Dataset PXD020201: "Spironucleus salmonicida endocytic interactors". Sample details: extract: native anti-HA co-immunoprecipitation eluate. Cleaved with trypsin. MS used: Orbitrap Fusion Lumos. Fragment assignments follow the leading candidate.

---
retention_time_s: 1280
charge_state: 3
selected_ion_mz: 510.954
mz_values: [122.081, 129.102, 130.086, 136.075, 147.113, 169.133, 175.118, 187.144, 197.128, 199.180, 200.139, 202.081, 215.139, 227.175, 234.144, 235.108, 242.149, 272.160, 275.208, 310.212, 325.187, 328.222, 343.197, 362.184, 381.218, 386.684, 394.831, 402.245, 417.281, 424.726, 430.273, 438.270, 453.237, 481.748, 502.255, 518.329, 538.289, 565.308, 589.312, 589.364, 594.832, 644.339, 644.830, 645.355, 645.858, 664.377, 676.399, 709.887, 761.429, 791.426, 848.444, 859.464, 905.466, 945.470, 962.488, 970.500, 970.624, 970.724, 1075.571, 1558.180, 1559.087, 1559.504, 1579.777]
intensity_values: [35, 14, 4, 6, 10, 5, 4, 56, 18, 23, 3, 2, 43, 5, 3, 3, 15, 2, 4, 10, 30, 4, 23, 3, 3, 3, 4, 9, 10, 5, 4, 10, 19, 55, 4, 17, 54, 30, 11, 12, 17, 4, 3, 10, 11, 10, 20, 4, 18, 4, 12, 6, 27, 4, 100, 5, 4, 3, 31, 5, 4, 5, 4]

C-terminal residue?
Lysine, written K.

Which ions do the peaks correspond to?
147.11: y1; 275.21: y2; 417.28: y4; 518.33: y5; 589.36: y6; 676.40: y7; 791.43: y8; 848.44: y9; 424.73: y9 2+; 905.47: y10; 453.24: y10 2+; 962.49: y11; 481.75: y11 2+; 1075.57: y12; 538.29: y12 2+; 594.83: y13 2+; 645.36: y14 2+; 242.15: b3; 343.20: b4; 129.10: y1-H2O; 130.09: y1-NH3; 945.47: y11-NH3; 325.19: b4-H2O; 438.27: b5-H2O; 187.14: internal-IT-CO; 197.13: internal-IT-H2O; 199.18: internal-II-CO; 200.14: internal-AK; 215.14: internal-IT; 227.18: internal-II; 310.21: internal-ITI-H2O; 328.22: internal-ITI; 645.86: y14 2+ isotope

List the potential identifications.
- GAITIIGGGDSATAAKK - near certain

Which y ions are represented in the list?
y1, y2, y4, y5, y6, y7, y8, y9, y10, y11, y12, y13 and y14.